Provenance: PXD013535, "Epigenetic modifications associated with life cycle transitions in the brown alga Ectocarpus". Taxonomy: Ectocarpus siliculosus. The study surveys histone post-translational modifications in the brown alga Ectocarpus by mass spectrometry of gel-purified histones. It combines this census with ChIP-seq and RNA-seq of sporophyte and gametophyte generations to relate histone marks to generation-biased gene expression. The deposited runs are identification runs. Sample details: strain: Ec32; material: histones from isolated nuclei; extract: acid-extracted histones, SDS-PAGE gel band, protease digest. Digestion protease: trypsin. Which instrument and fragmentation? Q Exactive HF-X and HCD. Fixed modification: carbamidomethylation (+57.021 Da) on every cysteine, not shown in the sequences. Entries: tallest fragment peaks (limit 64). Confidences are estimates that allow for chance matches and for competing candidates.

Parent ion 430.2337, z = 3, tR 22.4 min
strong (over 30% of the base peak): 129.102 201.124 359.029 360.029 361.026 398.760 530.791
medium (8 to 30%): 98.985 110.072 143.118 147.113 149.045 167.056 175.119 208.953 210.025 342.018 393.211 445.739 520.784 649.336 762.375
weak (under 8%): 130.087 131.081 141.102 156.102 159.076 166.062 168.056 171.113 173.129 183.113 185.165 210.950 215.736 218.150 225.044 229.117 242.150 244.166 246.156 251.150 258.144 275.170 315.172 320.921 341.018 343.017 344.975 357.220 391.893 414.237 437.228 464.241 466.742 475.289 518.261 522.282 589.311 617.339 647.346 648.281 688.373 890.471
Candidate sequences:
1) DIGLKDESQRK | high, 98%
Chemical formula: C53H93N17O20
Theoretical neutral mass: 1287.6783 Da
Matched intensity: 29%
Bonds covered: 6 of 10
Protein: Nucleolar GTP-binding protein 1 (Nog1, D7FIR4)
Species: Ectocarpus siliculosus
Neutral mass: 1287.679 Da
Ions assigned:
a2 201.124
y9^2 530.791
y1-H2O 129.102
y6 762.375
y7^2 445.739
y1 147.113
y1-NH3 130.087
b2 229.117
y5 647.346
y9-NH3^2 522.282
GLKD internal 414.237
a3 258.144
y7 890.471
y5-H2O^2 315.172
y7-NH3^2 437.228
y10^3 391.893